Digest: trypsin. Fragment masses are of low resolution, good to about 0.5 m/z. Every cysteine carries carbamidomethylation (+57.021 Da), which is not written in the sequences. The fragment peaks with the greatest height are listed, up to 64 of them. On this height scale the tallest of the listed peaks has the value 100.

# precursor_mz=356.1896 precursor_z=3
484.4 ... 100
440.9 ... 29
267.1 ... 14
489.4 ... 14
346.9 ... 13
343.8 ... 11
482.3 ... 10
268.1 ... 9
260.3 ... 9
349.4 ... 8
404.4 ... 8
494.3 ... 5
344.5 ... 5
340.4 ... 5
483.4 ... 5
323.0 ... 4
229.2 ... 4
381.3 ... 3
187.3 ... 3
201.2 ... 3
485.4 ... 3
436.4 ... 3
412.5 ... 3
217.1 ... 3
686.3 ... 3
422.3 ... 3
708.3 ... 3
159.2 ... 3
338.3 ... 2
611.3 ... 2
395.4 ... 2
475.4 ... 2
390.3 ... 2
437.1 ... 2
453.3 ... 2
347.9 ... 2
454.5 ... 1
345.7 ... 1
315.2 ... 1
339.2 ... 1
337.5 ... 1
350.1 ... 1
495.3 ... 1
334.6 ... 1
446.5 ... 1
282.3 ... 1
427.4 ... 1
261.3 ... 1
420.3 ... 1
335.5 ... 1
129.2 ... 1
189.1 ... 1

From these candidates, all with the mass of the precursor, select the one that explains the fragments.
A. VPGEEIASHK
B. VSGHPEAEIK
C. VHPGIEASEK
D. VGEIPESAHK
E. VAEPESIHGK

Candidate B. Ion types: b and y; matched: 1 for A, 10 for B, 5 for C, 2 for D and 3 for E.

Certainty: very high
Fragment ions: a2 = 159.2 | b2 = 187.3 | y2 = 260.3 | y6++ = 343.8 | b4 = 381.3 | b8++ = 404.4 | y7++ = 412.5 | y8++ = 440.9 | y9++ = 484.4 | y6 = 686.3